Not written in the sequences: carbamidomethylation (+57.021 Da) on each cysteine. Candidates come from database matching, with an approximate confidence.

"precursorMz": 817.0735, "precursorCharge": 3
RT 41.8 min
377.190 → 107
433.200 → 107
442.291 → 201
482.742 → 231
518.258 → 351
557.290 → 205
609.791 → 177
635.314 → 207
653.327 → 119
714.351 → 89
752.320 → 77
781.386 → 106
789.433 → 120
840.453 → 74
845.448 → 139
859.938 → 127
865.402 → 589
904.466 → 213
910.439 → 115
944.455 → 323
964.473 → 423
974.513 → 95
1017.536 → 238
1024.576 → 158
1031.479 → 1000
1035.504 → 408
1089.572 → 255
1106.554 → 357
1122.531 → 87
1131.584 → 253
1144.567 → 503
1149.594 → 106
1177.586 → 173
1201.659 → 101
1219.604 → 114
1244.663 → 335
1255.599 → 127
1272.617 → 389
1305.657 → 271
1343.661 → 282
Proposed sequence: RYTDESLVAAAQLSYQYISDR
Assignment confidence: 0.99
Mods: none; Intensity explained: 67%; Bond coverage: 11 of 20; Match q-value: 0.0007; Protein: Chaperone protein ClpC1, chloroplastic (CLPC1, Q9FI56); Protein's organism: Arabidopsis thaliana; Observed mass: 2448.199 Da; Cleavage: one end was not made by the enzyme; Residues whose order the peaks leave open: R1-S6, Y17-R21
Peak annotations:
433.200 → b7++
482.742 → b8++
518.258 → b9++
635.314 → y5-H2O+
653.327 → y5+
752.320 → b6+
781.386 → y6+
840.453 → y15-H2O++
865.402 → b7+
944.455 → y7+
964.473 → b8+
1031.479 → y8+
1035.504 → b9+
1106.554 → b10+
1144.567 → y9+
1149.594 → a11+
1177.586 → b11+
1255.599 → y10-NH3+
1272.617 → y10+
1305.657 → b12+
1343.661 → y11+

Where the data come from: The sample comes from Arabidopsis thaliana. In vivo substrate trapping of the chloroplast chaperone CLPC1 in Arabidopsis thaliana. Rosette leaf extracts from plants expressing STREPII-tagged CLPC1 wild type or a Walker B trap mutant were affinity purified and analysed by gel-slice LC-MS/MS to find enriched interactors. Recorded for this sample: material: rosette leaf, StrepTactin affinity eluate. For digestion, trypsin was used. Data were collected on Q Exactive.